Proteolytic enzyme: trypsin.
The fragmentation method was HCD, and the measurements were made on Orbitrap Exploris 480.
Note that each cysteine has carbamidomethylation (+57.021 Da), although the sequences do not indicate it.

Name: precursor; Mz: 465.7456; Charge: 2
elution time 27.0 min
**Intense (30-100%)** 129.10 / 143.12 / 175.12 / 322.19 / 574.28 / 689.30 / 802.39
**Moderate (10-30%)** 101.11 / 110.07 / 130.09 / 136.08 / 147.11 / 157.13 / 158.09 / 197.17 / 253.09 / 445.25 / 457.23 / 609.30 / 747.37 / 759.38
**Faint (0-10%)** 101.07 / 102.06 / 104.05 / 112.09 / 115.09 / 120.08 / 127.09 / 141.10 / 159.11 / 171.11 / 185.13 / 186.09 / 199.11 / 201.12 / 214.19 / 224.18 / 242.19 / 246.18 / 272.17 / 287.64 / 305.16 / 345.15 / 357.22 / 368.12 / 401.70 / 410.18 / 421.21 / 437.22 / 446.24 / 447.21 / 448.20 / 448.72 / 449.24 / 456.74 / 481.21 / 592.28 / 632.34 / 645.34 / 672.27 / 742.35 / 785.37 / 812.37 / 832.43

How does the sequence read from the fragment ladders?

The neutral mass calculated from the precursor m/z 465.7456 and charge 2+ is 929.477 Da.

y series from the C-terminal end, starting value H2O + H+ (19.018):
y1 175.12: +156.10 = R
y2 322.19: +147.07 = F
y3 437.22: +115.03 = D
y4 574.28: +137.06 = H
y5 689.30: +115.02 = D
y6 802.39: +113.09 = L/I
Step from the last y ion to MH+: 128.09 = K

Beginning at a proton (1.007), read the b ions from the N-terminus:
b2 242.19: +241.18 = a gap consistent with K + L/I
b3 357.22: +115.03 = D
b5 609.30: +252.08 = a gap consistent with D + H
The whole peptide (MH+ - H2O) lies 303.17 above the last b ion, matching a gap consistent with F + R

Matched to KLDHDFR, 929.472 Da calc. The mass differences alone cannot distinguish L from I.

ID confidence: almost certain
Assigned peaks:
m/z 322.19: y2
m/z 689.30: y5
m/z 802.39: y6
m/z 574.28: y4
m/z 175.12: y1
m/z 110.07: Imm-H
m/z 609.30: b5
m/z 253.09: DH internal
m/z 158.09: y1-NH3
m/z 457.23: prec-NH3^2+
m/z 101.11: a1
m/z 437.22: y3
m/z 287.64: y4^2+
m/z 120.08: Imm-F
m/z 345.15: y5^2+
m/z 368.12: DHD internal
m/z 357.22: b3
m/z 401.70: y6^2+
m/z 481.21: LDHD internal
m/z 112.09: Imm-R-NH3
m/z 224.18: b2-H2O
m/z 456.74: prec-H2O^2+
m/z 592.28: b5-NH3
m/z 242.19: b2
m/z 214.19: a2
m/z 672.27: y5-NH3
m/z 305.16: y2-NH3